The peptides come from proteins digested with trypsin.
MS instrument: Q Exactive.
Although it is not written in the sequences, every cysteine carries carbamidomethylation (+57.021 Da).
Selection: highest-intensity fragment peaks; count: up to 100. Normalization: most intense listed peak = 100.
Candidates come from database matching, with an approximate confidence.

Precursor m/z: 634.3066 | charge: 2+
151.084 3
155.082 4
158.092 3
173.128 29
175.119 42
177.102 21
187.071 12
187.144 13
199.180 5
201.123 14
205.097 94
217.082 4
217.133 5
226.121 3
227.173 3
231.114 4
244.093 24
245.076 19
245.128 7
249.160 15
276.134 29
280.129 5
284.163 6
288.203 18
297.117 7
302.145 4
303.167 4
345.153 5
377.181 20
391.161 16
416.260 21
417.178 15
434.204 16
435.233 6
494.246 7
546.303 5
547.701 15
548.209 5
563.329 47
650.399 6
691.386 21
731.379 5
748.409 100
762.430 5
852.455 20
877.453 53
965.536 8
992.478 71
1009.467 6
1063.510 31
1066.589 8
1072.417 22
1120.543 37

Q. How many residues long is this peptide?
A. Peptide length = 11 residues.

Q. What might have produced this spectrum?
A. FGADEGQFQIR, confident

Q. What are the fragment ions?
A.
y1-NH3	158.092
y1	175.119
a2	177.102
internal AD	187.071
b2	205.097
internal DE-CO	217.082
internal GAD	244.093
internal DE	245.076
b3	276.134
y2	288.203
b4	391.161
y3	416.260
y4-NH3	546.303
y4	563.329
y5	691.386
y6-NH3	731.379
y6	748.409
y7	877.453
y8	992.478
y9	1063.510
y10	1120.543

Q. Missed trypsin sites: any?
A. None were missed.

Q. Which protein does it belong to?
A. TonB-dependent receptor (NSPZN2_10658, A0ABM8QJN7, Nitrospira defluvii), residues 103 to 113 (shared; other genes: 1).

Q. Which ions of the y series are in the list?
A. y1, y2, y3, y4, y5, y6, y7, y8, y9 and y10.